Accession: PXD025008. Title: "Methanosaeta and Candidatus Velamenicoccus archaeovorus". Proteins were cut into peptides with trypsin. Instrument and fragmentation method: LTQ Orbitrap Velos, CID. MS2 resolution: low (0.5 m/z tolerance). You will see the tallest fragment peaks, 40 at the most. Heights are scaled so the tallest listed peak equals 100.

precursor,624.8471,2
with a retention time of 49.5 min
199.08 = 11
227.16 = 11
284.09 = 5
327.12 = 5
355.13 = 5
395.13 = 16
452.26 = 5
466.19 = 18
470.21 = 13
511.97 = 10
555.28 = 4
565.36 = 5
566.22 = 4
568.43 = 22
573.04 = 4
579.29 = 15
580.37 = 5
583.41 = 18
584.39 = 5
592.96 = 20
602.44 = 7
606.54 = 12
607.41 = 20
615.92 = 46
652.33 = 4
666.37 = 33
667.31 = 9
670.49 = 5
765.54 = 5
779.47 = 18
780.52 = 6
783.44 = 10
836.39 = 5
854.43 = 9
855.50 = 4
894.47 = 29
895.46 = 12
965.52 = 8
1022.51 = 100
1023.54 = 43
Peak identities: 395.13 [y3 +TM(+15.99)K], 466.19 [y4 +A], 579.29 [y5 +L], 666.37 [y6 +S], 779.47 [y7 +L], 894.47 [y8 +D], 965.52 [y9 +A], 1022.51 [y10 +G], 511.97 [y10(2+)], 568.43 [y11(2+) +L], 227.16 [b2 +LL], 284.09 [b3 +G], 355.13 [b4 +A], 470.21 [b5 +D], 583.41 [b6 +L], 670.49 [b7 +S], 783.44 [b8 +L], 854.43 [b9 +A], 452.26 [b5-H2O], 565.36 [b6-H2O], 652.33 [b7-H2O], 765.54 [b8-H2O], 836.39 [b9-H2O], 199.08 [a2], 555.28 [a6], 615.92 [p-H2O(2+)], 580.37 [y5 M+1], 584.39 [b6 M+1], 667.31 [y6 M+1], 780.52 [y7 M+1], 855.50 [b9 M+1], 895.46 [y8 M+1], 1023.54 [y10 M+1]
Leading candidate: LLGADLSLATM(+15.99)K - 0.99
Error: +0.1 ppm | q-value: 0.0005 | Observed mass: 1247.680 Da | Residues the ladder does not order: T10-K12